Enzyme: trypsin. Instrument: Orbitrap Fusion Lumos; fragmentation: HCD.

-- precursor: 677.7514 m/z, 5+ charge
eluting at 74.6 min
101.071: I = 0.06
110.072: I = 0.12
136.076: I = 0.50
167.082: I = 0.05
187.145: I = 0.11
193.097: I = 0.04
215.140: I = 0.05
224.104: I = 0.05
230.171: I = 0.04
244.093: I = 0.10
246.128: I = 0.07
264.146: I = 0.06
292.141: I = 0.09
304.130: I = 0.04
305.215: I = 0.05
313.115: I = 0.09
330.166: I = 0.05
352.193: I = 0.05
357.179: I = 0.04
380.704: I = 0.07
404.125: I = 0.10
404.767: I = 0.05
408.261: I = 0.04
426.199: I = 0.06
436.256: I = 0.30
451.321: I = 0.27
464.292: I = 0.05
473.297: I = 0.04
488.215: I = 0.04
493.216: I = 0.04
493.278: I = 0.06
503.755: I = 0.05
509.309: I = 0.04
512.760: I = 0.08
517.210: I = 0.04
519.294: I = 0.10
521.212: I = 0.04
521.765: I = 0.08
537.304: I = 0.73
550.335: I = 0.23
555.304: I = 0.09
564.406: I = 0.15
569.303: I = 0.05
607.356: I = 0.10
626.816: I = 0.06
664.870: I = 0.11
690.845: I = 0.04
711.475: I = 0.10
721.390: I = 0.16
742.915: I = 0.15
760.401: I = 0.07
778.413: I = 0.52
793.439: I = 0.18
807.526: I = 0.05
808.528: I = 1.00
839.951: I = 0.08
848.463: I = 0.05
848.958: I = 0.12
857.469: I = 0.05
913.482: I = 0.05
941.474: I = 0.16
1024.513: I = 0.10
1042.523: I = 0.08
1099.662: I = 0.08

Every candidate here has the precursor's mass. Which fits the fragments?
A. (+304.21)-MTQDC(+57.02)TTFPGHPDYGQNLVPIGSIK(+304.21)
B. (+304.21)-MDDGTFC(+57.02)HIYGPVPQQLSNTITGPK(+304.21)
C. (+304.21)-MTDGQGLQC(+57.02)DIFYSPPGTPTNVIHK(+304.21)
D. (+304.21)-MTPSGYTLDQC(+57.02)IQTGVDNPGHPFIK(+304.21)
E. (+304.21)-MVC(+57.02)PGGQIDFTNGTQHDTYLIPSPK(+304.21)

D fits best.

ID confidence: 0.99
Assignments:
451.321  y1
564.406  y2
711.475  y3
808.528  y4
404.767  y4²⁺
473.297  y5²⁺
1099.662  y7
550.335  y7²⁺
607.356  y8²⁺
664.870  y9²⁺
742.915  y11²⁺
793.439  y12²⁺
857.469  y13²⁺
436.256  b1
537.304  b2
721.390  b4
778.413  b5
941.474  b6
1042.523  b7
848.463  y13-H2O²⁺
848.958  y13-NH3²⁺
519.294  b2-H2O
760.401  b5-H2O
1024.513  b7-H2O
408.261  a1
509.309  a2
913.482  a6
187.145  int TL-CO
215.140  int TL
244.093  int DQ
292.141  int PGH
330.166  int TLD
357.179  int LDQ
404.125  int DQC(+57.02)
426.199  int VDNP
517.210  int LDQC(+57.02)
101.071  Q immonium
110.072  H immonium
136.076  Y immonium
305.215  intact tag